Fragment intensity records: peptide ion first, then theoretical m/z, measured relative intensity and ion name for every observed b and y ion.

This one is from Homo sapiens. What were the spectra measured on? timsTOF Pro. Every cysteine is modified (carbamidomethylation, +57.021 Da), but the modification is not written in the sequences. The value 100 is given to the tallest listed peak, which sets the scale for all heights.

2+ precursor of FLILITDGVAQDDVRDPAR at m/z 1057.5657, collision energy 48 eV
343.209 100 y_3
487.328 20 b_4
816.487 66 b_7
828.432 85 y_7
1142.555 62 y_10
1401.726 10 b_13
1514.719 30 y_14

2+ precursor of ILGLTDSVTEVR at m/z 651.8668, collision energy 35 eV
274.187 93 y_2
504.278 57 y_4
603.346 63 y_5
690.378 92 y_6
805.405 47 y_7
906.453 73 y_8
1019.537 31 y_9
1076.558 100 y_10
1189.642 47 y_11

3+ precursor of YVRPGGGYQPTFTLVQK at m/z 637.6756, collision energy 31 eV
275.171 100 y_2
374.240 71 y_3
419.240 43 b_3
467.274 39 y_8^2
487.324 54 y_4
489.743 44 b_9^2
588.372 31 y_5
630.336 30 b_6
687.357 9 b_7
735.440 40 y_6
836.488 38 y_7
850.421 65 b_8
933.540 86 y_8
978.479 50 b_9

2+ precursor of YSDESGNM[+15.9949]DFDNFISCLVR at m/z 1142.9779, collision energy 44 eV
366.130 77 b_3
387.271 74 y_3
495.172 54 b_4
547.302 59 y_4
582.204 39 b_5
634.334 47 y_5
747.418 52 y_6
894.487 22 y_7
900.304 57 b_8
1008.530 100 y_8
1015.331 9 b_9
1123.556 33 y_9
1270.625 53 y_10
1532.687 41 y_12

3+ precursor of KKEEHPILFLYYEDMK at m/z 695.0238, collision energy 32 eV
375.201 95 b_6^2
431.743 57 b_7^2
481.220 100 y_7^2
488.285 50 b_8^2
561.819 78 b_9^2
618.361 54 b_10^2
652.341 55 b_5
685.286 50 y_5
716.365 25 y_11^2
784.895 83 y_12^2
848.349 28 y_6
862.478 30 b_7
903.459 56 b_14^2
961.434 48 y_7
968.979 13 b_15^2
975.562 35 b_8
977.985 12 y_15^2
1108.502 56 y_8
1122.631 16 b_9
1221.586 15 y_9
1334.670 12 y_10

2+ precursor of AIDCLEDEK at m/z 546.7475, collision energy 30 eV
276.155 100 y_2
391.182 9 y_3
520.225 90 y_4
633.309 98 y_5
908.367 71 y_7

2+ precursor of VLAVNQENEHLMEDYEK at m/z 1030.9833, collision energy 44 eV
439.219 75 y_3
554.246 29 y_4
625.367 50 b_6
754.409 63 b_7
814.329 100 y_6
927.413 51 y_7
1064.472 38 y_8
1134.554 50 b_10
1193.514 71 y_9
1247.638 46 b_11
1378.678 55 b_12
1436.600 48 y_11
1678.701 39 y_13

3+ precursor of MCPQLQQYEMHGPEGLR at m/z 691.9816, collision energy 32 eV
292.078 50 b_2
517.190 32 b_4
571.320 62 y_5
594.777 54 y_10^2
628.341 83 y_6
630.274 46 b_5
658.806 68 y_11^2
765.400 27 y_7
779.378 77 y_13^2
886.391 34 b_7
891.933 100 y_15^2
896.441 14 y_8
971.949 37 y_16^2
1025.483 28 y_9
1188.547 59 y_10
1316.605 25 y_11

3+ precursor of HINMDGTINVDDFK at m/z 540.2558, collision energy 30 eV
365.193 98 b_3
409.208 87 y_3
496.234 81 b_4
524.235 100 y_4
611.261 67 b_5
623.304 90 y_5
668.282 48 b_6
737.346 74 y_6
769.330 95 b_7
850.430 89 y_7